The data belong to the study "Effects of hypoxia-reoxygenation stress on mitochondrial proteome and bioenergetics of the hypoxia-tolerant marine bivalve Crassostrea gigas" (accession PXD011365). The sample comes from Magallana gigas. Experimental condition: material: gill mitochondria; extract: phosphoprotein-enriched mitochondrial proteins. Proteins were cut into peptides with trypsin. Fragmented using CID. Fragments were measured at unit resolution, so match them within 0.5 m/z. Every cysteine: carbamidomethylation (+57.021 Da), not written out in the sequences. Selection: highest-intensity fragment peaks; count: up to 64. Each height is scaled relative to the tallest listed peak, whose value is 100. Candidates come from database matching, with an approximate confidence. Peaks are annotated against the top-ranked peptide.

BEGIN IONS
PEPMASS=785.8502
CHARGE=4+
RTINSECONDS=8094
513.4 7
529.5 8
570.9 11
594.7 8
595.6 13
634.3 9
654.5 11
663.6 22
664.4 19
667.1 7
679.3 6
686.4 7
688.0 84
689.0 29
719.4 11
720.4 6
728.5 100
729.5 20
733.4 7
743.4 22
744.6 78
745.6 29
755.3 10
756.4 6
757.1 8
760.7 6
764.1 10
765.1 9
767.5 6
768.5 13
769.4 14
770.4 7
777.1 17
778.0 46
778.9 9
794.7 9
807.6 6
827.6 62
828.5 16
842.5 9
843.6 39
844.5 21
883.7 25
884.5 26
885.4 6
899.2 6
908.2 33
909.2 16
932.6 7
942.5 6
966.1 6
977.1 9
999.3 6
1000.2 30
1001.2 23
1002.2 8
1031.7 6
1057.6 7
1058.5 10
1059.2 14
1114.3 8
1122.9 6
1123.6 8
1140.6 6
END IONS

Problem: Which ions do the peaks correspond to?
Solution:
686.4 → y5
743.4 → y6 +G
842.5 → y7 +V
1057.6 → y9 +NT
688.0 → y11++ +WM
744.6 → y12++ +L
843.6 → y14++ +VV
908.2 → y15++ +E
1058.5 → y18++ +DGE
634.3 → b5
733.4 → b6 +V
1140.6 → b9 +YED
570.9 → b9++
728.5 → b12++ +GEE
778.0 → b13++ +V
827.6 → b14++ +V
883.7 → b15++ +L
977.1 → b16++ +W

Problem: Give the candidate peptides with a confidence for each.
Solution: DEHDHVYEDGEEVVLWMNTVGPYHNR
Confidence: high, 99%

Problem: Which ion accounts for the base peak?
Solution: For m/z 728.5, the assignment is b12++: the first 12 residues (DEHDHVYEDGEE), charge 2+.